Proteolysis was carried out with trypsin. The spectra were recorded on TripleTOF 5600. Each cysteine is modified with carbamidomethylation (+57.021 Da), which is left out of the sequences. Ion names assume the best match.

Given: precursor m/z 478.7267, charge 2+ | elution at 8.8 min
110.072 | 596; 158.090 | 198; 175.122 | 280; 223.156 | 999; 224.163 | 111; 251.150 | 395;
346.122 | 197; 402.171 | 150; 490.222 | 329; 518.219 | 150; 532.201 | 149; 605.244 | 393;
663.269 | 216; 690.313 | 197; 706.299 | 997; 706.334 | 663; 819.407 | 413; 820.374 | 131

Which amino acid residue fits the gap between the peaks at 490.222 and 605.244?
Here the gap is 115.022, a match for aspartate (D) with its residue mass of 115.027.

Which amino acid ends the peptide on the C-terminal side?
Arginine, symbol R.

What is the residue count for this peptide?
8 amino acid residues.

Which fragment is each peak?
175.122 [y1 +R]; 490.222 [y4 +EAD]; 605.244 [y5 +D]; 706.299 [y6 +T]; 251.150 [b2 +HI]; 158.090 [y1-NH3]; 223.156 [a2]; 346.122 [internal-TDE]; 110.072 [H immonium]

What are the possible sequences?
HITDEADR [0.98]

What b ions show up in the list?
b2.

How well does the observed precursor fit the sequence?
Calculated m/z 478.7252 implies an error of +3.1 ppm.

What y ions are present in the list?
y1, y4, y5 and y6.